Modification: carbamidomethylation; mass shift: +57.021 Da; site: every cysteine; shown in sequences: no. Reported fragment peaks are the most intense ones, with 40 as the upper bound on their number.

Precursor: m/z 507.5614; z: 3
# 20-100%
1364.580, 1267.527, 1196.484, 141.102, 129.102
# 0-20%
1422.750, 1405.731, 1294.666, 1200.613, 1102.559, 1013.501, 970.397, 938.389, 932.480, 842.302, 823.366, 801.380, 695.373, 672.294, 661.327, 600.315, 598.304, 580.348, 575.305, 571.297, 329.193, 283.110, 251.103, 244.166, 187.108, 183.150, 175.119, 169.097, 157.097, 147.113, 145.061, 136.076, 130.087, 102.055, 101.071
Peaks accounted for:
y1 +R 175.119
y3 +PG 329.193
y6 +GGQ 571.297
y8 +TE 801.380
y9 +D(+21.98) 938.389
y12 +GNS 1196.484
y13 +A 1267.527
y14 +P 1364.580
b2 +GV 157.097
a2 129.102
int(PA-CO) 141.102
int(PA) 169.097
imm Q 101.071
imm E 102.055
Proposed peptides:
1. GVPAGNSDTEGGQPGR + a sodium ion in place of a proton (+21.982 Da) (site open) (confidence 0.90)
Protein match: Apoptotic chromatin condensation inducer in the nucleus (ACIN1, Q9UKV3)

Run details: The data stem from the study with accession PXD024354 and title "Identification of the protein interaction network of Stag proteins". The sample derives from Homo sapiens. The study maps chromatin-bound STAG1 (SA1) interaction partners in HCT116 cells with and without acute auxin-induced RAD21 (cohesin) degradation. SA1 immunoprecipitations from untreated, auxin-treated, control siRNA and SA1 siRNA cells, plus IgG mock pulldowns, were compared by label-free quantification in three biological replicates. The sample: strain: HCT116 RAD21-mAID-mClover OsTIR1; material: chromatin-bound protein immunoprecipitate. The digesting enzyme was trypsin. Tandem mass spectra were obtained on Q Exactive. Multiply charged fragments may be listed at their singly charged m/z, since the data were charge-deconvoluted.